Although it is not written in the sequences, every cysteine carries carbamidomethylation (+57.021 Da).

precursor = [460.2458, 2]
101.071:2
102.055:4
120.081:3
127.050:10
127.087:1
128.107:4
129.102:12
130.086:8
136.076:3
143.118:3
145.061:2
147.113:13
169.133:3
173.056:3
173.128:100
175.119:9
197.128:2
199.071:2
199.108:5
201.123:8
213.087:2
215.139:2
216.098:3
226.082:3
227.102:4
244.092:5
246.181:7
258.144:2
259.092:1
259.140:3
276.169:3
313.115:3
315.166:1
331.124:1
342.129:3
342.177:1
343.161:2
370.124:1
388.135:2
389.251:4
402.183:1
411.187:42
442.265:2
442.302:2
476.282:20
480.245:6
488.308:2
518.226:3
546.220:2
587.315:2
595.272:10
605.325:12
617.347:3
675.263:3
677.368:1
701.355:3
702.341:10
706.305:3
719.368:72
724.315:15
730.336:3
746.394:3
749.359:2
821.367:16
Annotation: {"y1 +R": 175.119, "y2 +T": 276.169, "y3 +I": 389.251, "y4 +S": 476.282, "y5 +E": 605.325, "y6 +N": 719.368, "b2 +SI": 201.123, "b3 +N": 315.166, "y2-NH3": 259.140, "y5-H2O": 587.315, "y6-H2O": 701.355, "y6-NH3": 702.341, "a2": 173.128, "int IT": 215.139, "int NE-CO": 216.098, "int NE-H2O": 226.082, "int NE": 244.092, "int NES-H2O": 313.115, "int NES": 331.124, "imm E": 102.055}
Matches: {"SINESITR": "99%"}
PTMs: none; Monoisotopic mass: 918.4771 Da; Precursor mass error: -0.0 ppm; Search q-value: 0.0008; Residues whose order the peaks leave open: S1-I2
Likely interfering peptide: VPEDGFEK, charge 2, m/z 460.72; its peaks: y1 147.113, b2 197.128, y4 480.245, y5 595.272, y6 724.315, y7 821.367

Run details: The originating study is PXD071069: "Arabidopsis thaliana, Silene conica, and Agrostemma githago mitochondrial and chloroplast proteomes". The sample: organism: Arabidopsis thaliana; strain: Col-0; material: purified chloroplasts from rosette leaves; time: about 9 weeks after sowing; medium: potting mix, short day (10 h light); extract: PreOmics iST lysis, S-trap tryptic digest. The protease here was trypsin. Mass spectrometer: Q Exactive HF. Fragmentation method: HCD.